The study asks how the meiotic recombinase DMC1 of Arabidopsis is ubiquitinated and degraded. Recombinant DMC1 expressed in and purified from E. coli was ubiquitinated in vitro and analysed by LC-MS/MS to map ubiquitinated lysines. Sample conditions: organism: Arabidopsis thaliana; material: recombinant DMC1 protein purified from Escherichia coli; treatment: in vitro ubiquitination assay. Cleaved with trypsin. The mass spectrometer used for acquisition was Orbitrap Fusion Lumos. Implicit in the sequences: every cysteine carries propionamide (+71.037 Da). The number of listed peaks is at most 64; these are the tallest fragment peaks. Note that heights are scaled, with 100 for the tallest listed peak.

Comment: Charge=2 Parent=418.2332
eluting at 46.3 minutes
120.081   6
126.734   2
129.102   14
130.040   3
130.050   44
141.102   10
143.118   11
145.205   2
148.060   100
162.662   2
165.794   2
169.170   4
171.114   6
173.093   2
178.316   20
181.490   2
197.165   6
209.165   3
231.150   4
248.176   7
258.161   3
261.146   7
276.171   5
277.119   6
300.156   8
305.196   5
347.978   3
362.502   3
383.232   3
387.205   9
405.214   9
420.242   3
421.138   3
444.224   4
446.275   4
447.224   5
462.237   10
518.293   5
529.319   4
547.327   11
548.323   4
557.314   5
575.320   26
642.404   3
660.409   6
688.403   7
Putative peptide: KFELGLE
Probability correct: 95%
Calculated monoisotopic mass: 834.4487 Da
Error: +3.7 ppm
Explained intensity: 70%
Termini: one end was not made by the enzyme
Order not fixed by the main ion series: K1-F2
Ions assigned:
120.081   6 [Imm-F]
126.734   2 [unknown]
129.102   14 [unknown]
130.040   3 [unknown]
130.050   44 [y1-18]
141.102   10 [unknown]
143.118   11 [int. LG-28]
145.205   2 [unknown]
148.060   100 [y1]
162.662   2 [unknown]
165.794   2 [unknown]
169.170   4 [unknown]
171.114   6 [int. LG]
173.093   2 [unknown]
178.316   20 [unknown]
181.490   2 [unknown]
197.165   6 [unknown]
209.165   3 [unknown]
231.150   4 [unknown]
248.176   7 [a2]
258.161   3 [b2-18]
261.146   7 [y2]
276.171   5 [b2]
277.119   6 [int. FE]
300.156   8 [y3-18]
305.196   5 [unknown]
347.978   3 [unknown]
362.502   3 [unknown]
383.232   3 [unknown]
387.205   9 [b3-18]
405.214   9 [b3]
420.242   3 [unknown]
421.138   3 [unknown]
444.224   4 [unknown]
446.275   4 [unknown]
447.224   5 [int. FELG]
462.237   10 [unknown]
518.293   5 [b4]
529.319   4 [unknown]
547.327   11 [a5]
548.323   4 [unknown]
557.314   5 [b5-18]
575.320   26 [b5]
642.404   3 [unknown]
660.409   6 [a6]
688.403   7 [b6]